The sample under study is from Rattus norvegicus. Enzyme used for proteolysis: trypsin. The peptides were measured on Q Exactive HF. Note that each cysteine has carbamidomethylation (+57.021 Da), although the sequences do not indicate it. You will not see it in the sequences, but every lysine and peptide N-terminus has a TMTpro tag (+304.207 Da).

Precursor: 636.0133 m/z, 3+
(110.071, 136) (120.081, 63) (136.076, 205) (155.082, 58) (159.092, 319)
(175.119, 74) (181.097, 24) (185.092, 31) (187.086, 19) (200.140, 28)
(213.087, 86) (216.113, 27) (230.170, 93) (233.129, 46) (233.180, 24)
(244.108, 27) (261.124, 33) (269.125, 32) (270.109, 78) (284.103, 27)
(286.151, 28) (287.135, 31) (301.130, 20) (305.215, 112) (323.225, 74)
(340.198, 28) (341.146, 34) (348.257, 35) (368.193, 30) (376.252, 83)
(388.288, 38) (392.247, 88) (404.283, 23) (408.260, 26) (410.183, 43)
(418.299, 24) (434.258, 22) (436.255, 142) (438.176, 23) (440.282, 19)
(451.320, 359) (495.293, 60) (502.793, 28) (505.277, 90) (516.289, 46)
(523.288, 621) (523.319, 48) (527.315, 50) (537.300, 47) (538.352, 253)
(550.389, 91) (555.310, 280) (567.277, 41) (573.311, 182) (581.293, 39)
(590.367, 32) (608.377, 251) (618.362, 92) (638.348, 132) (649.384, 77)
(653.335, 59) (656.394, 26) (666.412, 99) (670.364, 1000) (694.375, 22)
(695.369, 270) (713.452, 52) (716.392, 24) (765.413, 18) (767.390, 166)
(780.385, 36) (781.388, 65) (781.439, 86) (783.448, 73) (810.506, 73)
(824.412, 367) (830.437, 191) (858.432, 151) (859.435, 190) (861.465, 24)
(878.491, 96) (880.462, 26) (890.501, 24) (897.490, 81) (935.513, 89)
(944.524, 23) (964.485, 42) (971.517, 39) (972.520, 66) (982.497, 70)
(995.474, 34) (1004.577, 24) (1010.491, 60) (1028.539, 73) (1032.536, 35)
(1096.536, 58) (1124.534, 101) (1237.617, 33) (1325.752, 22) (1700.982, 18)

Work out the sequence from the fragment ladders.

Precursor neutral mass is 1905.018 Da (m/z 636.0133, charge state 3+).

We read the y series from the C-terminus, starting from water plus a proton (19.018):
y1 451.320: +432.302 = K(+304.21)
y2 538.352: +87.032 = S
y3 666.412: +128.060 = Q
y4 781.439: +115.027 = D
y5 878.491: +97.052 = P
y6 935.513: +57.022 = G
From the final y ion to the full peptide (MH+): 970.51 = unidentified residues

In the b series, reading runs from the N-terminus and begins at a proton (1.007):
b1 376.252: +375.245 = A with the terminal +304.21
b2 523.319: +147.067 = F
b3 638.348: +115.029 = a gap consistent with D
b4 695.369: +57.021 = G
b5 858.432: +163.063 = Y
b6 971.517: +113.085 = L/I
b7 1028.539: +57.022 = G

Together the steps give AF[115.029 Da]GYLGPDQSK, with each open stretch written as its mass. I and L are not distinguished.

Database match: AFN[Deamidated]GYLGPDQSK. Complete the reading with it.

115.029 Da is N[Deamidated], whose residues add up to 115.027.
Calculated mass 1905.013 Da; observed 1905.018 Da.

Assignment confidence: very high
Labelled peaks: immonium F (120.081); immonium Y (136.076); int. GPD (270.109); whole tag (305.215); int. PDQ (341.146); a1 (348.257); b1 (376.252); y1 (451.320); y7-NH3 2+ (516.289); b2 (523.319); y2 (538.352); b3 (638.348); y3-NH3 (649.384); y3 (666.412); b4 (695.369); y4 (781.439); a5 (830.437); b5 (858.432); y5-NH3 (861.465); y5 (878.491); y6 (935.513); b6 (971.517); b7 (1028.539)